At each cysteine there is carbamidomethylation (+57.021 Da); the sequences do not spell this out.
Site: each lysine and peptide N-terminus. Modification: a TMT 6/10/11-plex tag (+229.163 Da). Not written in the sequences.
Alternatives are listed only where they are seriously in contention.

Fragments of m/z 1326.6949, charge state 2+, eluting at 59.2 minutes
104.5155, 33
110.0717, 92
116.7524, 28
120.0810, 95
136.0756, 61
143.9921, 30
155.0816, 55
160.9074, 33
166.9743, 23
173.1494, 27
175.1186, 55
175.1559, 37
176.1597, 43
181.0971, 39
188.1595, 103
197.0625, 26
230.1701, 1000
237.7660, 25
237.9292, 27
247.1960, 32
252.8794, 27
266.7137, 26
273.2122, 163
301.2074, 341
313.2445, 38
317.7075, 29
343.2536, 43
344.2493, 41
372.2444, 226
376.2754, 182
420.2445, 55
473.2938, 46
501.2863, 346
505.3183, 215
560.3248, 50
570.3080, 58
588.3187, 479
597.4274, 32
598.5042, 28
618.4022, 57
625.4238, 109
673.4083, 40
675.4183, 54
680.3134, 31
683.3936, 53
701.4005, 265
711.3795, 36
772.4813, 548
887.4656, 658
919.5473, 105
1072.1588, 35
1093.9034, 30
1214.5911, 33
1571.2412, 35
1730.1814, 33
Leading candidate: AAESLADPTEYENLFPGLKE
Match confidence: 99%
Also possible: none in contention
Modified residues: only the fixed ones
Explained intensity: 80%
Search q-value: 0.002
Specificity: one end was not made by the enzyme
Residues the ladder does not order: A6-D7, P8-L14, K19-E20
Assigned peaks:
tag ion: 230.1701
b7: 887.4656
y5: 772.4813
b4: 588.3187
b3: 501.2863
b1: 301.2074
b5: 701.4005
b2: 372.2444
y2: 505.3183
a1: 273.2122
internal PGLK: 625.4238
y6: 919.5473
immonium F: 120.0810
immonium Y: 136.0756
b4-H2O: 570.3080
y3: 618.4022
internal PG: 155.0816
y4: 675.4183
b5-H2O: 683.3936
a4: 560.3248
a3: 473.2938
a2: 344.2493
a5: 673.4083
y10-NH3^2: 711.3795

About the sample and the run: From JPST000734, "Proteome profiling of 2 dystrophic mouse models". In terms of species, the sample is from Mus musculus. Enzyme: trypsin. Fragmentation: HCD; instrument: Q Exactive.